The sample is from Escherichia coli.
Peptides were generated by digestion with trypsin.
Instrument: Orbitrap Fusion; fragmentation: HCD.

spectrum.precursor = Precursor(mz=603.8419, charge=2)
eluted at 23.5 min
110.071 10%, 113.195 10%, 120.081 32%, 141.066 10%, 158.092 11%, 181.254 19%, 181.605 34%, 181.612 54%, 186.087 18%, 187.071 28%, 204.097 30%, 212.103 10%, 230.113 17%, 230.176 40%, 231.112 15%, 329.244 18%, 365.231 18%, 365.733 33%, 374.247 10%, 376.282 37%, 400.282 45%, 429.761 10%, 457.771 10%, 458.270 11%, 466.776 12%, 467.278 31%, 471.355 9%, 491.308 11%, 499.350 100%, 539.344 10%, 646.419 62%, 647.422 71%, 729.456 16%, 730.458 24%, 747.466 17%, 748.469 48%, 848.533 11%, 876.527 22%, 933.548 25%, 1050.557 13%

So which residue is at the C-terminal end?
A (alanine).

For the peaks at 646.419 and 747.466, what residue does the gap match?
A residue mass of 101.048, that of threonine (T), matches the observed gap of 101.047.

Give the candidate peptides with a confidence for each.
[+229.1629]-VAVFTQGANA
Probability correct: 99%

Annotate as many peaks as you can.
204.097 y2; 329.244 b1; 400.282 b2; 499.350 b3; 646.419 b4; 747.466 b5; 187.071 y2-NH3; 729.456 b5-H2O; 471.355 a3; 120.081 immonium F

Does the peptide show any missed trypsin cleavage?
The peptide contains none.

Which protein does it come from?
Large ribosomal subunit protein uL1 (rplA, P0A7L2), residues 75 to 84.